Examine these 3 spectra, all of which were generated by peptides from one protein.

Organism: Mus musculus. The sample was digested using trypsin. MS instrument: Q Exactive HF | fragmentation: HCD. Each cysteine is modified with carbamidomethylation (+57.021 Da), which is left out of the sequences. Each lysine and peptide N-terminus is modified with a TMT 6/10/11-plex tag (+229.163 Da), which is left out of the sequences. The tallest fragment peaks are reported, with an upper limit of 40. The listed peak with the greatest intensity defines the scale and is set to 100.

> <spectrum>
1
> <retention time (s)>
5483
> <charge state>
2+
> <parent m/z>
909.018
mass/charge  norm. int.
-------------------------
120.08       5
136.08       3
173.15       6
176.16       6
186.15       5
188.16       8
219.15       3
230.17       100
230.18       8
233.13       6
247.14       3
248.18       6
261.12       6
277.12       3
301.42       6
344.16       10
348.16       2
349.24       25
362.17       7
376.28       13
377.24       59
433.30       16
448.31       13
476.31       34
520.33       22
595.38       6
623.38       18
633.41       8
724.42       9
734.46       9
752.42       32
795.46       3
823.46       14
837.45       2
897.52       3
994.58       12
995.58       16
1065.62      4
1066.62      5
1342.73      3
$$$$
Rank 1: FVFEAPYTLSGK (near certain)
Marked peaks:
- 230.17: whole tag
- 377.24: b1
- 476.31: b2
- 752.42: b4
- 349.24: a1
- 520.33: y3
- 623.38: b3
- 433.30: y2
- 823.46: b5
- 376.28: y1
- 448.31: a2
- 994.58: y7
- 344.16: PYT-H2O internal
- 734.46: y5
- 724.42: a4
- 633.41: y4
- 362.17: PYT internal
- 595.38: a3
- 261.12: PY internal
- 233.13: PY-CO internal
- 120.08: F immonium
- 1066.62: y8 isotope
- 1065.62: y8
- 219.15: VF-CO internal
- 136.08: Y immonium
- 897.52: y6
- 247.14: VF internal
- 795.46: a5
- 277.12: FE internal
- 348.16: FEA internal

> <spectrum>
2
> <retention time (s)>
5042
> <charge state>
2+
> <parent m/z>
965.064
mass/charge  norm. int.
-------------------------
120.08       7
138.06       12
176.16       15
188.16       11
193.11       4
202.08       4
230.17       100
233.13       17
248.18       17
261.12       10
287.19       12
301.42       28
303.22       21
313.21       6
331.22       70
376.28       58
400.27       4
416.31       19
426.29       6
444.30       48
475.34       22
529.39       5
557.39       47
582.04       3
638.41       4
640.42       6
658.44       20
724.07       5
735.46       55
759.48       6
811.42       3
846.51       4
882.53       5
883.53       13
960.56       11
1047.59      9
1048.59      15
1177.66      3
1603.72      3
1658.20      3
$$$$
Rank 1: TILTTSNSFPYVK (near certain)
Marked peaks:
- 230.17: whole tag
- 331.22: b1
- 376.28: y1
- 735.46: y4
- 444.30: b2
- 557.39: b3
- 475.34: y2
- 303.22: a1
- 658.44: b4
- 416.31: a2
- 233.13: PY-CO internal
- 960.56: b7
- 261.12: PY internal
- 1047.59: b8
- 120.08: F immonium
- 426.29: b2-H2O
- 640.42: b4-H2O
- 759.48: b5
- 529.39: a3
- 882.53: y5
- 638.41: y3
- 846.51: b6
- 202.08: SN internal

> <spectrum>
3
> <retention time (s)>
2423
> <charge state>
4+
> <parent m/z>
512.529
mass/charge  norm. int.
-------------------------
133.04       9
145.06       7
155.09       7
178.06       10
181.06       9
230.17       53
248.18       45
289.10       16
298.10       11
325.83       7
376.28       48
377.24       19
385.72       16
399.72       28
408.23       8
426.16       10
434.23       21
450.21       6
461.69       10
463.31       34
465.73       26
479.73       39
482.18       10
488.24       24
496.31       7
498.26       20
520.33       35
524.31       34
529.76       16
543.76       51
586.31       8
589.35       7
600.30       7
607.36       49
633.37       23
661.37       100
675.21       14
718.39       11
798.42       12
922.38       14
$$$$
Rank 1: FFHHCQLIQSGSK (near certain)
Marked peaks:
- 661.37: b3
- 230.17: whole tag
- 543.76: b6^2
- 607.36: y4
- 376.28: y1
- 479.73: b5^2
- 520.33: y3
- 524.31: b2
- 463.31: y2
- 399.72: b4^2
- 633.37: a3
- 377.24: b1
- 289.10: CQ internal
- 798.42: b4
- 298.10: HC internal
- 718.39: y5-NH3
- 426.16: HCQ internal
- 133.04: C(cam) immonium
- 496.31: a2
- 589.35: y4-H2O
- 145.06: SG internal
- 600.30: b7^2

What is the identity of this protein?
Dedicator of cytokinesis protein 11 (Dock11, A2AF47).